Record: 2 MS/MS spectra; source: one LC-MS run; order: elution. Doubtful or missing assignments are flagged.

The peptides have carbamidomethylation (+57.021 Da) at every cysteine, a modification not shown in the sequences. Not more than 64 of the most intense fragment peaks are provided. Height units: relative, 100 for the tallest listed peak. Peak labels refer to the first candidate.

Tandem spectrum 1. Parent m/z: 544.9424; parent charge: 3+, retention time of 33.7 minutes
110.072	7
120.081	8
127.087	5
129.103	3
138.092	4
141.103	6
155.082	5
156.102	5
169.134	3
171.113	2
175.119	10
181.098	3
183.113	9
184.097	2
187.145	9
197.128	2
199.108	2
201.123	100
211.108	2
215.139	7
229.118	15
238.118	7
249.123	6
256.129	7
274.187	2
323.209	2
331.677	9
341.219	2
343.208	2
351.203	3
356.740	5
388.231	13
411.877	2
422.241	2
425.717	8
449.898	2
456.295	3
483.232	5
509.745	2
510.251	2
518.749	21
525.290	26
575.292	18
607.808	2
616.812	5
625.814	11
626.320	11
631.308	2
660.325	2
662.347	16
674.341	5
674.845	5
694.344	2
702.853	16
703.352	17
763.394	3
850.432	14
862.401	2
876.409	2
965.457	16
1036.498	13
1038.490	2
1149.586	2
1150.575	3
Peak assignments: H immonium (110.072) | internal GP-CO (127.087) | internal GP (155.082) | internal LG (171.113) | y1 (175.119) | internal PT-H2O (181.098) | internal TL-CO (187.145) | internal TL-H2O (197.128) | internal PT (199.108) | a2 (201.123) | b2-H2O (211.108) | internal TL (215.139) | b2 (229.118) | internal GPT-H2O (238.118) | internal GPT (256.129) | y2 (274.187) | y5++ (331.677) | y3 (388.231) | y7++ (425.717) | y12+++ (449.898) | y8++ (483.232) | y9-H2O++ (509.745) | y9-H2O++ iso1 (510.251) | y9++ (518.749) | y4 (525.290) | y10++ (575.292) | y11-H2O++ (616.812) | y11++ (625.814) | y11++ iso1 (626.320) | y5 (662.347) | y12++ (674.341) | y12++ iso1 (674.845) | y13-NH3++ (694.344) | y13++ (702.853) | y13++ iso1 (703.352) | y6 (763.394) | y7 (850.432) | y8 (965.457) | y9 (1036.498) | y10 (1149.586)
Matches:
#1 DLGPTLAN(deam)STHHNVR	0.99
Theoretical neutral mass: 1631.8016 Da
Matched intensity: 84%
Measured neutral mass: 1631.805 Da
Order not fixed by the main ion series: D1-L2

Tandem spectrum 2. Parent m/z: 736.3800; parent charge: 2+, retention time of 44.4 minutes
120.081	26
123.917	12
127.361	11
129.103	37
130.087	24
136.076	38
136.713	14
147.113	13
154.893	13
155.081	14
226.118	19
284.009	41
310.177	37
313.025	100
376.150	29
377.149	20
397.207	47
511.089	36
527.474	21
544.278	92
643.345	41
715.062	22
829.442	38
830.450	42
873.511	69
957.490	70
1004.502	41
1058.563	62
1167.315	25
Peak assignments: F immonium (120.081) | y1-H2O (129.103) | y1-NH3 (130.087) | Y immonium (136.076) | y1 (147.113) | y2 (310.177) | y3 (397.207) | y4 (544.278) | y5 (643.345) | y7 (829.442) | y8 (957.490) | y9 (1058.563)
Matches:
#1 IN(deam)GQTQSVVFSYK	0.80
#2 INGQTQSVVFSYK via the M+1 peak	0.05
Measured neutral mass: 1470.745 Da

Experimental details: The biological source of the sample is Homo sapiens. The protease here was trypsin. Fragmentation: HCD.